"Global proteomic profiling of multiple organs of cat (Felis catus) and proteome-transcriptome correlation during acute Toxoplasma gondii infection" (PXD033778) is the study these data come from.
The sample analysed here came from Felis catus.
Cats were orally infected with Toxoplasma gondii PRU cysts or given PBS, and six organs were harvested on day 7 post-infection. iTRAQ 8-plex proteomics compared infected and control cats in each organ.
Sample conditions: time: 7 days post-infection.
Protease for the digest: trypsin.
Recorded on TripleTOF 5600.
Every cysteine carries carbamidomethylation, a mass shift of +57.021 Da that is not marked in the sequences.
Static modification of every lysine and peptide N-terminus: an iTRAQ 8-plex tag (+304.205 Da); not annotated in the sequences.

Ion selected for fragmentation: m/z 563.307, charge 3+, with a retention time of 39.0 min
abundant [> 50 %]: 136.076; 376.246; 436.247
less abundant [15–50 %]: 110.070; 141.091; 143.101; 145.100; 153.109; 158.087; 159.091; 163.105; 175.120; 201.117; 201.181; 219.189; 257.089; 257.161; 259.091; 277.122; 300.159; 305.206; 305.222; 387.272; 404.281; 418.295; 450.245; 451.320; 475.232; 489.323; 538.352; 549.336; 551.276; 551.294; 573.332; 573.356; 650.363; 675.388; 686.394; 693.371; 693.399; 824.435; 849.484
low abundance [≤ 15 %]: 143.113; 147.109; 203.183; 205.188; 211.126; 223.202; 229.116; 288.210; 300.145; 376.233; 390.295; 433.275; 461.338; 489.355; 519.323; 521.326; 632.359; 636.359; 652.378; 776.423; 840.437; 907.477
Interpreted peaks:
  175.120 y1
  450.245 y4
  551.294 y5
  650.363 y6
  376.246 b1
  824.435 b5
  632.359 y6-H2O
  907.477 b6-H2O
  461.338 a2
  136.076 Imm-Y
What it could be:
1. ALYGDTLVTGFAR	99%
Modifications: only the fixed ones; Molecular formula: C70[13C]7H122N19[15N]O22; Theoretical neutral mass: 1686.9248 Da; Explained intensity: 25%; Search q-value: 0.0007; Source protein: methylcrotonoyl-CoA carboxylase (MCCC2, A0ABI8ABF5); Species: Felis catus